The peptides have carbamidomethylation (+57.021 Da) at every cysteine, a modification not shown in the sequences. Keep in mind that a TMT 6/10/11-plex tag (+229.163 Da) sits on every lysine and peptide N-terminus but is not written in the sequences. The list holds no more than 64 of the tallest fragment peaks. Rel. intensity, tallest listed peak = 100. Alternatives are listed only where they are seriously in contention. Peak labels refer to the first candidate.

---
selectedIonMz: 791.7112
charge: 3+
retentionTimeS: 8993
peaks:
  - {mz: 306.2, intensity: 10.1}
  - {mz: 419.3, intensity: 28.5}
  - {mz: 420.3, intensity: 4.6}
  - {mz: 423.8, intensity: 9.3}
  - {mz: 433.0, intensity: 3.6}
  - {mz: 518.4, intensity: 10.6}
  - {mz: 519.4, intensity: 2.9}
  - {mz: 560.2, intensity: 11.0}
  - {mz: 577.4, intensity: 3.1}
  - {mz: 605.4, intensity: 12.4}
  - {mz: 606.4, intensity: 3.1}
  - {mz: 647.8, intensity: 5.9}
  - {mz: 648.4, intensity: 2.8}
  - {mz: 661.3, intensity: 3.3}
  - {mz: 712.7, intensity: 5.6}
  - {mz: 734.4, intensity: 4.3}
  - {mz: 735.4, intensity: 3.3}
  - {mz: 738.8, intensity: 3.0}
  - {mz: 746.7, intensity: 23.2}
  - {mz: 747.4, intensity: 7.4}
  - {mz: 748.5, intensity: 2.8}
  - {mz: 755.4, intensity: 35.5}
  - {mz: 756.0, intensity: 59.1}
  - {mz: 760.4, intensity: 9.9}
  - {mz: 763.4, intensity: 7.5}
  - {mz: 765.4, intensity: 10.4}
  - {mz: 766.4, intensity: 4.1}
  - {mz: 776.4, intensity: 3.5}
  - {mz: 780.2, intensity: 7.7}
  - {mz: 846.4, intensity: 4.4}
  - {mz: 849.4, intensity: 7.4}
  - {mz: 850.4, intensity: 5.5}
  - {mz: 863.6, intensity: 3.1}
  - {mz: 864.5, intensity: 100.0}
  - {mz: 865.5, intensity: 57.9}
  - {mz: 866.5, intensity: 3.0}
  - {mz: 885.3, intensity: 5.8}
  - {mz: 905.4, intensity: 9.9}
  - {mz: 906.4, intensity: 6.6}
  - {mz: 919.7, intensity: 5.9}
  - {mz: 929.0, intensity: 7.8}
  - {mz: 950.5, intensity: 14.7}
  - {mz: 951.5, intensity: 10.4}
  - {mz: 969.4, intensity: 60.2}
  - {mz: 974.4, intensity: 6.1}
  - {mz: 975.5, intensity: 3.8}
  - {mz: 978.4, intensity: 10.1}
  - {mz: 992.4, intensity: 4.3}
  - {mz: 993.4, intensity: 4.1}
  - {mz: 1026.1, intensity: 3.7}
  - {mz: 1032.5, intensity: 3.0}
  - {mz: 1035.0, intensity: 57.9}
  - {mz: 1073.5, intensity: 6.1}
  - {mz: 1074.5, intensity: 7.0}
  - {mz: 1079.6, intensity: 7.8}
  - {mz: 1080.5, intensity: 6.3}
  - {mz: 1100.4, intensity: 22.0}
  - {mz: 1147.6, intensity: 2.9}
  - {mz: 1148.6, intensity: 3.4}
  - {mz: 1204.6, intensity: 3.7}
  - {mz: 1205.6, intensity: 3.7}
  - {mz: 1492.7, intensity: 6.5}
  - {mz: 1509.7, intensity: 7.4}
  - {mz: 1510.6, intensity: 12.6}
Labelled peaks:
ion	m/z
y2 +MR	306.2
y3 +L	419.3
y4 +V	518.4
y5 +S	605.4
y6 +E	734.4
y7 +D	849.4
y8 +T	950.5
y9 +E	1079.6
y13	1509.7
y13 2+	755.4
b3 +ESM	577.4
b5 +ST	765.4
b6 +V	864.5
b8 +PA	1032.5
b9 +D	1147.6
b10 2+ +F	647.8
b16 2+	978.4
b17 2+ +L	1035.0
b18 2+ +M	1100.4
y13-NH3	1492.7
y13-H2O 2+ or y13-NH3 2+	746.7
b16-H2O 2+ or b16-NH3 2+	969.4
y3 M+1	420.3
y4 M+1	519.4
y5 M+1	606.4
b5 M+1	766.4
b6 M+1	865.5
y8 M+1	951.5
y9 M+1	1080.5
Candidate: ESMSTVPADFETDESVLMR
Match confidence: 99%
Close rivals: none
PTMs: only the fixed ones | Chemical formula: C97[13C]4H162N23[15N]O37S2 | Precursor error: +1.6 ppm | Explained intensity: 68% | Bond coverage: 14 of 18 | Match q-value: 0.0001 | Protein: Histone RNA hairpin-binding protein (SLBP, Q14493) | Protein's organism: Homo sapiens | Order not shown by the fragments: E1-M3, S4-T5, P7-A8

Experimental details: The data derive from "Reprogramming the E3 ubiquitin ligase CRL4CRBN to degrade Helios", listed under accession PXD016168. Sample: Homo sapiens. Digestion protease: trypsin. Instrument: Orbitrap Fusion Lumos, CID. Fragment masses are of low resolution, good to about 0.5 m/z.